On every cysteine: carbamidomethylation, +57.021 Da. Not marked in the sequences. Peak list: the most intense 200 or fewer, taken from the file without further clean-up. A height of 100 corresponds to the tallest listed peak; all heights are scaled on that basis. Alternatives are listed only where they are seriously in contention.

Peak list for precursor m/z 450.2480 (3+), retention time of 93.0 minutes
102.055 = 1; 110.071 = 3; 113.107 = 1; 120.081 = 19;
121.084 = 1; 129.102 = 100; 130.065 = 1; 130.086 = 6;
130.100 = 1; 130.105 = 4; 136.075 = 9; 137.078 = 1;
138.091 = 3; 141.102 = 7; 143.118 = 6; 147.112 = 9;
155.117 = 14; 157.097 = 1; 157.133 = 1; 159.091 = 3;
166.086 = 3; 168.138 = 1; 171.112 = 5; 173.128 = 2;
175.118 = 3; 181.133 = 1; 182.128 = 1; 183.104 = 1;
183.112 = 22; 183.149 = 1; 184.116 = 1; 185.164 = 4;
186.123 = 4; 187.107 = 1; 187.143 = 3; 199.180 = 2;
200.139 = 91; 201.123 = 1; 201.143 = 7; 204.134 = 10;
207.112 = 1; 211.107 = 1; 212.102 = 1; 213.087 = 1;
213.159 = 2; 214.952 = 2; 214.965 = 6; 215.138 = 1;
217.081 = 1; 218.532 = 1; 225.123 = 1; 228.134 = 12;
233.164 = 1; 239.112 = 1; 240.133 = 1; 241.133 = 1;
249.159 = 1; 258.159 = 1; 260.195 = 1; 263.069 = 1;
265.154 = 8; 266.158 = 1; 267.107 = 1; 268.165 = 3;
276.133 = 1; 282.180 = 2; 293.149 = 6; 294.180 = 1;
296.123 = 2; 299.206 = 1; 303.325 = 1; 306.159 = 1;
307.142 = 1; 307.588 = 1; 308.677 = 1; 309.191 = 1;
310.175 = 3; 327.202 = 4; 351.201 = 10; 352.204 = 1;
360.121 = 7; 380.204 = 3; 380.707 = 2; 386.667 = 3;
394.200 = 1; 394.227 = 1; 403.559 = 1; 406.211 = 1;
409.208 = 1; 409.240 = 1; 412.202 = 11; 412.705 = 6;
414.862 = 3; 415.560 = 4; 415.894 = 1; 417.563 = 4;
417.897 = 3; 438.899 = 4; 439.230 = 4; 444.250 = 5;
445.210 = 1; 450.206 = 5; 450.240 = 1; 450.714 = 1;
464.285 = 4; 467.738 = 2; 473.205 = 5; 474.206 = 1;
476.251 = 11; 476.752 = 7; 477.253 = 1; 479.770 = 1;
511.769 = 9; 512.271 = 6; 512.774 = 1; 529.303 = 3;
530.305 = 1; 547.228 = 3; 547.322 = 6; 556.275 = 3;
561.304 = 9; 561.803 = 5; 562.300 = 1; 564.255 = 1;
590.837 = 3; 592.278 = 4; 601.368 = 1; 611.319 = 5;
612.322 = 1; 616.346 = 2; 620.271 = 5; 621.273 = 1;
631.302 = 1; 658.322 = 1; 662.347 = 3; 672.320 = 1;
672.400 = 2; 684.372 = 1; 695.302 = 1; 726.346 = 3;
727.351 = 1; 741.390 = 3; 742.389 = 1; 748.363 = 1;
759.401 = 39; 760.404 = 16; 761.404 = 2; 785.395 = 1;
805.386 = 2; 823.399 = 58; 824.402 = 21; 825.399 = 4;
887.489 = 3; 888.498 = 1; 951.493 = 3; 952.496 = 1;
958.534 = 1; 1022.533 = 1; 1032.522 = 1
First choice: NLVAKPDM[Oxidation]LFGK
Confidence in the match: 99%
Runners-up: nothing close
Monoisotopic mass: 1347.7221 Da
Mass error: +0.1 ppm
Bonds covered: 10 of 11
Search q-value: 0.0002
Order not fixed by the main ion series: N1-L2
Identified fragments: 120.08 [imm(F)] | 121.08 [imm(F) isotope] | 129.10 [y1-H2O] | 130.09 [y1-NH3] | 143.12 [int. VA-CO] | 147.11 [y1] | 171.11 [int. VA] | 185.16 [int. LV-CO] | 186.12 [y2-H2O] | 187.11 [y2-NH3] | 200.14 [a2] | 201.14 [a2 isotope] | 204.13 [y2] | 211.11 [b2-NH3] | 213.09 [int. PD] | 213.16 [int. LV] | 228.13 [b2] | 263.07 [int. DM[Oxidation]] | 299.21 [a3] | 309.19 [b3-H2O] | 310.18 [b3-NH3] | 327.20 [b3] | 351.20 [y3] | 352.20 [y3 isotope] | 360.12 [int. PDM[Oxidation]] | 380.20 [y7-CH4SO^2+] | 380.71 [y7-CH4SO^2+ isotope] | 412.20 [y7^2+] | 412.71 [y7^2+ isotope] | 444.25 [y8-CH4SO^2+] | 464.29 [y4] | 467.74 [y8-NH3^2+] | 473.21 [int. PDM[Oxidation]L] | 474.21 [int. PDM[Oxidation]L isotope] | 476.25 [y8^2+] | 476.75 [y8^2+ isotope] | 477.25 [y8^2+ 2nd isotope] | 479.77 [y9-CH4SO^2+] | 511.77 [y9^2+] | 512.27 [y9^2+ isotope] | 512.77 [y9^2+ 2nd isotope] | 529.30 [y10-CH4SO^2+] | 547.32 [y5-CH4SO] | 561.30 [y10^2+] | 561.80 [y10^2+ isotope] | 562.30 [y10^2+ 2nd isotope] | 611.32 [y5] | 612.32 [y5 isotope] | 620.27 [int. PDM[Oxidation]LF] | 621.27 [int. PDM[Oxidation]LF isotope] | 662.35 [y6-CH4SO] | 726.35 [y6] | 727.35 [y6 isotope] | 759.40 [y7-CH4SO] | 760.40 [y7-CH4SO isotope] | 761.40 [y7-CH4SO 2nd isotope] | 805.39 [y7-H2O] | 823.40 [y7] | 824.40 [y7 isotope] | 825.40 [y7 2nd isotope] | 951.49 [y8] | 952.50 [y8 isotope] | 958.53 [y9-CH4SO] | 1022.53 [y9]

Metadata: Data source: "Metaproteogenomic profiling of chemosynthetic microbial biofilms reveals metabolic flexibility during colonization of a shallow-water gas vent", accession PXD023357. The sample: organism: microbial mat metagenome (Epsilon- and Gammaproteobacteria); material: filamentous microbial biofilm; setting: shallow-water marine gas vent, about 3 m depth; extract: total protein, Laemmli buffer and urea, in-gel trypsin digest; method: label-free nanoLC-MS/MS, C18, Q Exactive HF, data-dependent acquisition. The proteins underwent trypsin digestion.